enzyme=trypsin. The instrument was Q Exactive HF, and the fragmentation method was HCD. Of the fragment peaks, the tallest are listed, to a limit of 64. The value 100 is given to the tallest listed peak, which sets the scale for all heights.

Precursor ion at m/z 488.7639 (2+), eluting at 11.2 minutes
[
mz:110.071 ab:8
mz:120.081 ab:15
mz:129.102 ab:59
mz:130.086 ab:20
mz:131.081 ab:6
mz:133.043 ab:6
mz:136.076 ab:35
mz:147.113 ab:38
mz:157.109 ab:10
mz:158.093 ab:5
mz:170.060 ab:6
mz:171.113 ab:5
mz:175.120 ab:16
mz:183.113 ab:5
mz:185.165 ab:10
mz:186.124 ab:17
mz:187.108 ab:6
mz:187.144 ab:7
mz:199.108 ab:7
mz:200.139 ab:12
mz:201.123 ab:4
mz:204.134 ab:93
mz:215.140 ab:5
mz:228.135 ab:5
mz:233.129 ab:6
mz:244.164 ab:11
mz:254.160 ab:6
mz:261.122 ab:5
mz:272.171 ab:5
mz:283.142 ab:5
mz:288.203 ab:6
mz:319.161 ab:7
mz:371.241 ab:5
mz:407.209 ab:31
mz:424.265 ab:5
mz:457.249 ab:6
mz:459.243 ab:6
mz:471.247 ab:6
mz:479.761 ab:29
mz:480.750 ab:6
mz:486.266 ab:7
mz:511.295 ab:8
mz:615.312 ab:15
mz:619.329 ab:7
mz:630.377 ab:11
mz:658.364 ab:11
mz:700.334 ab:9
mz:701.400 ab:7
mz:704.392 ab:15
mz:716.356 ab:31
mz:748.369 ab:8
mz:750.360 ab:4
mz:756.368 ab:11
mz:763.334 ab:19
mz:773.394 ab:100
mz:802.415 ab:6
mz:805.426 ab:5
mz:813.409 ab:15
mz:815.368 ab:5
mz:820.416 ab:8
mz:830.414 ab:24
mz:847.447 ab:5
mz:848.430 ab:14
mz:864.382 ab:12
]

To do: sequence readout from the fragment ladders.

Given a precursor m/z of 488.7639 and a charge of 2+, the neutral mass equals 975.513 Da.

y ions: C-terminus first, starting mass water plus a proton (19.018):
y1 147.113: +128.095 = K
y2 204.134: +57.021 = G
y3 319.161: +115.027 = D
y? 820.416: +501.255 = residues left unassigned
Remainder from the last y ion to MH+: 156.10 = R

b-ion ladder, read starting at the N-terminus, from a single proton (1.007):
b2 254.160: +253.153 = perhaps P + R (order unknown)
b4 424.265: +170.105 = perhaps A + V, or G + L/I (order unknown)
b5 511.295: +87.030 = S
b6 658.364: +147.069 = F
b7 773.394: +115.030 = D
b8 830.414: +57.020 = G
From the last b ion up to MH+ less water: 128.10 = K

Joining the ladders at b 254.160 and y 820.416: 97.05 = P

Together the steps give RP{170.105}SFDGK, with each open stretch written as its mass.

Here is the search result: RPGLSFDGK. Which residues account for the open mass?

GL accounts for the 170.105 gap (calc. 170.106).
Its calculated mass is 975.514 Da, and the precursor gives 975.513.

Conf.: confident
Identified fragments:
- y1, 147.113
- y2, 204.134
- y3, 319.161
- y8, 820.416
- b2, 254.160
- b4, 424.265
- b5, 511.295
- b6, 658.364
- b7, 773.394
- b8, 830.414
- y1-H2O, 129.102
- y1-NH3, 130.086
- y2-H2O, 186.124
- y2-NH3, 187.108
- y8-H2O, 802.415
- b7-NH3, 756.368
- precursor-H2O++, 479.761
- GL internal, 171.113
- LS-H2O internal, 183.113
- LS internal, 201.123
- imm F, 120.081